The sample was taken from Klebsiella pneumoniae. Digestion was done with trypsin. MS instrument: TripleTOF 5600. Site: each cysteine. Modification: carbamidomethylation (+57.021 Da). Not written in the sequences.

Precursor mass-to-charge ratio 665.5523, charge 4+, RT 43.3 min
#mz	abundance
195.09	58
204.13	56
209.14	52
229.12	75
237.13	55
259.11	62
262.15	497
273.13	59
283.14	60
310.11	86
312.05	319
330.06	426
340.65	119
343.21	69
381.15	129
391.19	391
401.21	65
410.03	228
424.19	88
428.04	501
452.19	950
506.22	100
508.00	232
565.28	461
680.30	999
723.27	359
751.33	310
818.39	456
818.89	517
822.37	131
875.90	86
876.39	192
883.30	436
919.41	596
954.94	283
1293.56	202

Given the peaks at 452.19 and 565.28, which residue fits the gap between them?
The distance between the peaks is 113.09, which fits the residue mass of leucine or isoleucine (L/I), 113.08.

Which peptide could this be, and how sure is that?
* HGDAALDAASDSVRPLTVCGCDESR, 99%

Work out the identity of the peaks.
195.09 b2; 229.12 int. LD; 262.15 y2; 283.14 b6²⁺; 310.11 b3; 340.65 b7²⁺; 343.21 int. SVR; 381.15 b4; 391.19 y3; 424.19 a5; 452.19 b5; 506.22 y4; 565.28 b6; 680.30 b7; 723.27 y6; 751.33 b8; 818.39 y14²⁺; 818.89 y14²⁺ isotope; 822.37 b9; 875.90 y15²⁺; 883.30 y7; 919.41 y16²⁺; 954.94 y17²⁺; 1293.56 y11

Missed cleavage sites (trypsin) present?
No site was missed.

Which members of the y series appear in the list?
y2, y3, y4, y6, y7, y11, y14, y15, y16 and y17.

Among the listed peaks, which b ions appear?
b2, b3, b4, b5, b6, b7, b8 and b9.